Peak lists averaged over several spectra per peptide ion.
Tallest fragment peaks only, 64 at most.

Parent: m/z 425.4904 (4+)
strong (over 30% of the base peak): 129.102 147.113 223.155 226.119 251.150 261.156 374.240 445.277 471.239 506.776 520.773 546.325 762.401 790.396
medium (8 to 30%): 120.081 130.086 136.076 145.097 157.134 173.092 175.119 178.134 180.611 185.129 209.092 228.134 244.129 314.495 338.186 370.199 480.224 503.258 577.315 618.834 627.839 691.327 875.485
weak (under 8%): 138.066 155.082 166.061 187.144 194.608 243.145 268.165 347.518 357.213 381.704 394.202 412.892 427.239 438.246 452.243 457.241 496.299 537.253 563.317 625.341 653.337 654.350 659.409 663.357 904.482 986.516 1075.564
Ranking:
  HIHENRPGVLTALNK, almost certain
Mods: none; Formula: C74H123N25O21; Share of listed intensity explained: 66%; Backbone bonds with an ion: 10 of 14; Protein: D-3-phosphoglycerate dehydrogenase (serA, P0A9T0); Residues: 342-356; Order not shown by the fragments: H1-I2, E4-R6, P7-G8
Annotation:
223.155	a_2
251.150	b_2
520.773	b_9^2
129.102	y_1-H2O
261.156	y_2
471.239	b_8^2
546.325	y_5
445.277	y_4
374.240	y_3
147.113	y_1
130.086	y_1-NH3
577.315	b_10^2
370.199	b_3-H2O
244.129	y_2-NH3
173.092	internal-TA
618.834	b_11-H2O^2
145.097	internal-TA-CO
627.839	b_11^2
157.134	internal-AL-CO
314.495	b_8^3
228.134	internal-LN
185.129	internal-AL
394.202	b_6^2
663.357	b_12^2
654.350	b_12-H2O^2
243.145	y_2-H2O
194.608	b_3^2
357.213	y_3-NH3
155.082	internal-PG
659.409	y_6
347.518	b_9^3
537.253	internal-HENR

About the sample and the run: Derived from Escherichia coli. The peptide ions were fragmented by HCD.